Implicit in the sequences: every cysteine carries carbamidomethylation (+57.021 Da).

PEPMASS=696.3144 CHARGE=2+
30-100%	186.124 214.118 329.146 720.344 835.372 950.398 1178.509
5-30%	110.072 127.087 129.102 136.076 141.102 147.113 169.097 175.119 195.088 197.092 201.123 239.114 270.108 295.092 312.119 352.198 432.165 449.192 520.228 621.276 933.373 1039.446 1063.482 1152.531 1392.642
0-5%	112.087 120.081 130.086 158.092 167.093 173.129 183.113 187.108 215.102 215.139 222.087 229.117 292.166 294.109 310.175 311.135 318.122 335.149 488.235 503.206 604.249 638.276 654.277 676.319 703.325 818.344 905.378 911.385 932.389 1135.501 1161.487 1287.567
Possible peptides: {"NVDIN[Deamidated]DVTANCR": 0.99}
PTMs: deamidation on N5
Share of listed intensity explained: 74%
Residues the ladder does not order: N1-V2
Assignments:
  112.087 imm. R-NH3
  158.092 y1-NH3
  173.129 int. VT-CO
  175.119 y1
  183.113 int. VT-H2O
  186.124 a2
  187.108 int. VD-CO
  197.092 b2-NH3
  201.123 int. VT
  214.118 b2
  215.102 int. VD
  229.117 int. DI
  311.135 b3-H2O
  312.119 b3-NH3
  318.122 y2-NH3
  329.146 b3
  335.149 y2
  432.165 y3-NH3
  449.192 y3
  503.206 y4-NH3
  520.228 y4
  604.249 y5-NH3
  621.276 y5
  654.277 b6-H2O
  703.325 y6-NH3
  720.344 y6
  818.344 y7-NH3
  835.372 y7
  932.389 y8-H2O
  933.373 y8-NH3
  950.398 y8
  1063.482 y9
  1161.487 y10-NH3
  1178.509 y10

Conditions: Species listed for the study: Spodoptera frugiperda and Trichoplusia ni. Conditions of this sample: strain: Sf21; material: cells; extract: tryptic peptides, high pH reversed-phase prefractionated; method: MaxQuant Andromeda peak list, HCD FTMS. The digesting enzyme was trypsin. These are deconvoluted peaks, so an ion of higher charge, the precursor included, can appear at its 1+ m/z.